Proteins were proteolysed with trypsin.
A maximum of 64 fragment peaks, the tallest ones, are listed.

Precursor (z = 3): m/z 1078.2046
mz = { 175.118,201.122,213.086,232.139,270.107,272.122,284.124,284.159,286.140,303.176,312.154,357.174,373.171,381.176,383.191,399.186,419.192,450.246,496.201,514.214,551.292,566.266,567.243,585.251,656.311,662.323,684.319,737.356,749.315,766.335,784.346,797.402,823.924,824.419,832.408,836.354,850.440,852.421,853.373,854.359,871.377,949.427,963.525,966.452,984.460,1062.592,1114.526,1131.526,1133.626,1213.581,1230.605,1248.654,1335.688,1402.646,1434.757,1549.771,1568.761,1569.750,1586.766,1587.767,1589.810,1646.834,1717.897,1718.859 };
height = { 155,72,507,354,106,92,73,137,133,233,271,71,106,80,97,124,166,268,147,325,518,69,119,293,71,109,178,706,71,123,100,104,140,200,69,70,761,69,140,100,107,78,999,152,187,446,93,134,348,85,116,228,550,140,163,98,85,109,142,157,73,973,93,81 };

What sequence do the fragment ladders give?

Precursor (3+) at m/z 1078.2046: neutral mass 3231.592 Da.

With water plus a proton (19.018) as the starting point, the y ladder from the C-terminus reads:
y1 175.118: +156.100 = R
y2 232.139: +57.021 = G
y3 303.176: +71.037 = A
y4 450.246: +147.070 = F
y5 551.292: +101.046 = T
y6 737.356: +186.064 = E(+57.02)
y7 850.440: +113.084 = L/I
y8 963.525: +113.085 = L/I
y9 1062.592: +99.067 = V
y10 1133.626: +71.034 = A
y11 1248.654: +115.028 = D
y12 1335.688: +87.034 = S
y13 1434.757: +99.069 = V
y14 1549.771: +115.014 = D
y15 1646.834: +97.063 = P
Subtract the last y ion from the whole peptide (MH+): 1585.77 = unidentified residues

In the b series, reading runs from the N-terminus and begins at a proton (1.007):
b? 784.346: +783.339 = unidentified residues
b? 871.377: +87.031 = S
b? 984.460: +113.083 = L/I
b? 1131.526: +147.066 = F
b? 1230.605: +99.079 = V
b? 1402.646: +172.041 = maybe D + G; order not shown
b? 1586.766: +184.120 = maybe A + L/I; order not shown

Together the steps give [783.339 Da]SLFV[172.041 Da][184.120 Da]PDVSDAVLLE(cam)TFAGR, with each open stretch written as its mass. Read L as L or I.

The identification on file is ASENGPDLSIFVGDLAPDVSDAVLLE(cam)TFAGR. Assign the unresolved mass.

- ASENGPDL: calculated 783.340, observed 783.339
- GD: calculated 172.048, observed 172.041
- LA: calculated 184.121, observed 184.120
The peptide's calculated mass is 3231.594 Da.

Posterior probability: 90%
Ions assigned: 175.118: y1, 201.122: int(LS), 213.086: int(PD), 232.139: y2, 270.107: b3-H2O, 272.122: int(VGD), 284.124: int(APD), 286.140: int(GDL), 303.176: y3, 312.154: int(PDV), 357.174: int(GDLA), 373.171: int(VSDA), 383.191: int(GPDL), 399.186: int(PDVS), 419.192: int(FVGD), 450.246: y4, 514.214: int(PDVSD), 551.292: y5, 585.251: int(PDVSDA), 737.356: y6, 766.335: b8-H2O, 784.346: b8, 823.924: y15(2+), 824.419: y15(2+) isotope, 850.440: y7, 853.373: b9-H2O, 871.377: b9, 963.525: y8, 966.452: b10-H2O, 984.460: b10, 1062.592: y9, 1131.526: b11, 1133.626: y10, 1213.581: b12-NH3, 1230.605: b12, 1248.654: y11, 1335.688: y12, 1402.646: b14, 1434.757: y13, 1549.771: y14, 1568.761: b16-H2O, 1569.750: b16-NH3, 1586.766: b16, 1587.767: b16 isotope, 1646.834: y15